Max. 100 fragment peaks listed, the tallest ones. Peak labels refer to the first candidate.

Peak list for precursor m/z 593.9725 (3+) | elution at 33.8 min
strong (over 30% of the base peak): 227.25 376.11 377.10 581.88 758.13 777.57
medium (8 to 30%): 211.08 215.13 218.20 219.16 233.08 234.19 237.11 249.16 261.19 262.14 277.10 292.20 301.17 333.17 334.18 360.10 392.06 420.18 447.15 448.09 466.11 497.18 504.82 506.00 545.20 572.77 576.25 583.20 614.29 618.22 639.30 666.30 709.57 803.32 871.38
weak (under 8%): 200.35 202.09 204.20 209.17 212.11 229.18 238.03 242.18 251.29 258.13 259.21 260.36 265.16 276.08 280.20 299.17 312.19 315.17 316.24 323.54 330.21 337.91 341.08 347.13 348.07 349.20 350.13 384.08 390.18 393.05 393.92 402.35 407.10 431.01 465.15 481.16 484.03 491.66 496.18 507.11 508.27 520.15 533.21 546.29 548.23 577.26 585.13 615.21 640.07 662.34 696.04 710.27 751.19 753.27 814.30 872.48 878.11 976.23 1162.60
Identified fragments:
y2+ 204.20
y3+ 261.19
y4+ 360.10
y7+ 545.20
y10+ 814.30
y11+ 871.38
y12++ 504.82
y13++ 533.21
y14+ 1162.60
y14++ 581.88
y15++ 639.30
y16++ 696.04
y17++ 777.57
b2+ 227.25
b3+ 390.18
b2-H2O+ 209.17
b14-H2O++ 666.30
b5+ or b12++ 618.22
y7+ isotope 546.29
y11+ isotope 872.48
Proposed peptide: IIYLDPGHGGPDGGAVGGK (0.99)
Elemental formula: C79H122N22O25
Error: +0.3 ppm
Explained intensity: 31%
Cleavages seen: 12 of 18
Protein's organism: Bacillus subtilis
Observed mass: 1778.896 Da
Order not fixed by the main ion series: G10-D12, G13-A15, G18-K19

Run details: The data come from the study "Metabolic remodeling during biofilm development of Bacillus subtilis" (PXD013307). Organism: Bacillus subtilis subsp. subtilis NCIB 3610 = ATCC 6051 = DSM 10. Sample details: strain: NCIB 3610; material: pellicle biofilm cells; time: 32 h. The peptides result from digestion with trypsin. The spectra were recorded with HCD fragmentation. MS2 resolution: low (0.5 m/z tolerance).